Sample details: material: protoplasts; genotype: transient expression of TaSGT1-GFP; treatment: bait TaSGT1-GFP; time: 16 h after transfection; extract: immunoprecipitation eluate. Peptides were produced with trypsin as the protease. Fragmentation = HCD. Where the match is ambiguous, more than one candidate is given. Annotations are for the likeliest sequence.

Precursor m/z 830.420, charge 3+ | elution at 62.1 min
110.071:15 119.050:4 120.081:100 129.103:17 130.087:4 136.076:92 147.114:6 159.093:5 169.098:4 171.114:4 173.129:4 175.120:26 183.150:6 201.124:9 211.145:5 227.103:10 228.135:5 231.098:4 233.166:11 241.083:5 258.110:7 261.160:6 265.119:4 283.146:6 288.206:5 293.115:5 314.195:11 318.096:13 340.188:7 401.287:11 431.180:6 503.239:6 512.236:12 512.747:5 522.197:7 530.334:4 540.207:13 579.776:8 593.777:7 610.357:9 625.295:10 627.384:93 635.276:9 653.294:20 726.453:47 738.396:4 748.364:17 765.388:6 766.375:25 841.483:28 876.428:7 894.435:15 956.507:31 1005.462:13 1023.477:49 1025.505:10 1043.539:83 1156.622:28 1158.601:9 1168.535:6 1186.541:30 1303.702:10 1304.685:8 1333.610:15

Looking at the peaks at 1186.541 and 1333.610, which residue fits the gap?
The spacing comes out at 147.069. That corresponds to phenylalanine (F), residue mass 147.068.

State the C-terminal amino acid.
Arginine (R)

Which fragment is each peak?
| m/z | ion |
|---|---|
| 110.071 | imm. H |
| 120.081 | imm. F |
| 136.076 | imm. Y |
| 173.129 | internal-LS-CO |
| 175.120 | y1 |
| 201.124 | internal-LS |
| 227.103 | internal-PE |
| 231.098 | a2 |
| 233.166 | internal-FL-CO |
| 241.083 | b2-H2O |
| 258.110 | internal-QE |
| 261.160 | internal-FL |
| 265.119 | internal-EY-CO |
| 288.206 | y2 |
| 293.115 | internal-EY |
| 314.195 | y5++ |
| 318.096 | internal-SDD |
| 340.188 | internal-PEL |
| 401.287 | y3 |
| 431.180 | internal-LSDD |
| 503.239 | b9-H2O++ |
| 522.197 | b5-H2O |
| 530.334 | y4 |
| 540.207 | b5 |
| 593.777 | b10++ |
| 610.357 | y5-NH3 |
| 625.295 | a6 |
| 627.384 | y5 |
| 635.276 | b6-H2O |
| 653.294 | b6 |
| 726.453 | y6 |
| 748.364 | b7-H2O |
| 766.375 | b7 |
| 841.483 | y7 |
| 876.428 | b8-H2O |
| 894.435 | b8 |
| 956.507 | y8 |
| 1005.462 | b9-H2O |
| 1023.477 | b9 |
| 1043.539 | y9 |
| 1156.622 | y10 |
| 1168.535 | b10-H2O |
| 1186.541 | b10 |
| 1303.702 | y11 |
| 1333.610 | b11 |

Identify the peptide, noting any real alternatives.
* EESGHIIQEYFLSDDVPELIR 0.90

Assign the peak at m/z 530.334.
m/z 530.334 is identified as y4, representing the last 4 residues (ELIR), charge 1+.